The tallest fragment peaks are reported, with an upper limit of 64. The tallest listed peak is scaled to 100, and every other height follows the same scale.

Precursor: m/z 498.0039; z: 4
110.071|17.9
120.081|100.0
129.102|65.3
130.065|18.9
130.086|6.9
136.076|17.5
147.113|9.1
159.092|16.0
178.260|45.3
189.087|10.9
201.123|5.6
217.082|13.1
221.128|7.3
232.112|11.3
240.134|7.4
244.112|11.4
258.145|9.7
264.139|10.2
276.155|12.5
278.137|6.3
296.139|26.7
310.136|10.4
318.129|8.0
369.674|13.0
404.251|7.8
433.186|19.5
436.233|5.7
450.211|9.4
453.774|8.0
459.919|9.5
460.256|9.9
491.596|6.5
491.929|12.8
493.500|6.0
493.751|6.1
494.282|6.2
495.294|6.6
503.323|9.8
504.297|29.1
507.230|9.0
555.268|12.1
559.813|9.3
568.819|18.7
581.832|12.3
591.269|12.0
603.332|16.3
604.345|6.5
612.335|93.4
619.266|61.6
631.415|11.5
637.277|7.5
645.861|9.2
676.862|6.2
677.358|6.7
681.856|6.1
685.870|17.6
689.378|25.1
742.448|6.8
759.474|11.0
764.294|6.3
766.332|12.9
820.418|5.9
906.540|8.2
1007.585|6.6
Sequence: M(ox)REWFSETFQKVKEK
ID confidence: 0.99
Not ruled out: n/a
Precursor error: +2.0 ppm; Cleavages seen: 12 of 14; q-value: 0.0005; Measured neutral mass: 1987.986 Da
Identified fragments: immonium F (120.081), y1-H2O (129.102), y1-NH3 (130.086), y1 (147.113), immonium W (159.092), internal-SE-CO (189.087), internal-SE (217.082), y2-H2O (258.145), y2 (276.155), b4++ (310.136), internal-SET (318.129), y3 (404.251), b3 (433.186), y7++ (453.774), precursor-H2O++++ (493.500), precursor-NH3++++ (493.751), y8-H2O++ (495.294), y4 (503.323), y8++ (504.297), b4-CH4SO (555.268), y9-H2O++ (559.813), y9++ (568.819), a4 (591.269), y10-H2O++ (603.332), y10++ (612.335), b4 (619.266), y5 (631.415), y11-H2O++ (676.862), y11-NH3++ (677.358), y11++ (685.870), y6-NH3 (742.448), y6 (759.474), b5 (766.332), y7 (906.540), y8 (1007.585)

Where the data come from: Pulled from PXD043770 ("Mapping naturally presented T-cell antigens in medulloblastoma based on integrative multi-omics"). The material is from Homo sapiens. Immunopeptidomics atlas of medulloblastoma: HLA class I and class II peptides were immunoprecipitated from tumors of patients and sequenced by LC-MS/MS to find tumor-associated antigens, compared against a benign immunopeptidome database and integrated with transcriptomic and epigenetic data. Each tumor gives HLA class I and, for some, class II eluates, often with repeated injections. Conditions of this sample: material: brain tumor tissue; clinical group: medulloblastoma; extract: HLA class II immunoprecipitation (Tü39 and L243). No protease digestion was performed before the peptides were measured. Peptides were fragmented with HCD and the spectra were recorded on Orbitrap Fusion Lumos.